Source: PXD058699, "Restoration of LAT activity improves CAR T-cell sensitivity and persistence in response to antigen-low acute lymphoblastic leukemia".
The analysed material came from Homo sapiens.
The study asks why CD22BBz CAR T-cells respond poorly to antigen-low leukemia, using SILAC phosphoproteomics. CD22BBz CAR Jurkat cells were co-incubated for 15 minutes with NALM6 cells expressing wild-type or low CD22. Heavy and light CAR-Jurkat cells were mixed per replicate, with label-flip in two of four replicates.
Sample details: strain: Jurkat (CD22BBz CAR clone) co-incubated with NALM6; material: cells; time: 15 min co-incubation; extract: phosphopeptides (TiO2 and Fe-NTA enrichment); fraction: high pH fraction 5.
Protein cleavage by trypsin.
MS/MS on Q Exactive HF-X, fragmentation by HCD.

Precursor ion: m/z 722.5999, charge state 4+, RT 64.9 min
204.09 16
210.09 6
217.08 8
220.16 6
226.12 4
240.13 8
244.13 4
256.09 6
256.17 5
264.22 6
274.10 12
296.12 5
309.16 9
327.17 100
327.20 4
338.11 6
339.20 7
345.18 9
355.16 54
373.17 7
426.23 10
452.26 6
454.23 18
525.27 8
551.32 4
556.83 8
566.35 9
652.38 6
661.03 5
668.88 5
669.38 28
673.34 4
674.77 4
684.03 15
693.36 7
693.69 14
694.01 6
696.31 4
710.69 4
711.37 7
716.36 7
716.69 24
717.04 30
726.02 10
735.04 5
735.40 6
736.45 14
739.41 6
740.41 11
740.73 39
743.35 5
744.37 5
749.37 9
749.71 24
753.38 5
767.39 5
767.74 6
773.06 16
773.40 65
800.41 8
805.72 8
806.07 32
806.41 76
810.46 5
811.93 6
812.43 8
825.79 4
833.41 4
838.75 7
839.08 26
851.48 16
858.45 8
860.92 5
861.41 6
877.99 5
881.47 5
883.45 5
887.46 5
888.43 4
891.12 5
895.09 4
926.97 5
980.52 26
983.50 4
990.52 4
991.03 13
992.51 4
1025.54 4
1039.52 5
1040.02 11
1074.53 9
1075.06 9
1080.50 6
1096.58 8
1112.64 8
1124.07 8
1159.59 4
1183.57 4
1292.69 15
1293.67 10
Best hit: ESGVVAVS(ph)PEK(+4)SES(ph)PQK(+4)EDGLSSQLK(+4)
Match probability: 80%
Other candidates: ESGVVAVS(ph)PEK(+4)S(ph)ESPQK(+4)EDGLSSQLK(+4) (20%)
The doubt is over which residue is modified.
Protein match: Msx2-interacting protein (SPEN, Q96T58)
Peak assignments, assuming the first: 217.08 is b2 | 226.12 is SGV-H2O internal | 244.13 is SGV internal | 256.09 is b3-H2O | 256.17 is GVV internal | 264.22 is y2 | 274.10 is b3 | 327.20 is GVVA internal | 338.11 is AVS(ph) internal | 345.18 is a4 | 355.16 is b4-H2O | 373.17 is b4 | 454.23 is b5-H2O | 525.27 is b6-H2O | 556.83 is y10++ | 566.35 is y5 | 669.38 is y12++ | 693.69 is y18+++ | 711.37 is b8-H3PO4 | 736.45 is y7 | 744.37 is y13-NH3++ | 806.07 is y21+++ | 811.93 is y15-H3PO4++ | 812.43 is y15-H3PO4++ isotope | 839.08 is y22+++ | 851.48 is y8 | 860.92 is y15++ | 877.99 is y16-H3PO4++ | 891.12 is y24+++ | 926.97 is y16++ | 980.52 is y9 | 991.03 is y18-H3PO4++ | 1040.02 is y18++ | 1074.53 is y19-H3PO4++ | 1112.64 is y10 | 1124.07 is y20-H3PO4++ | 1159.59 is y21-H3PO4++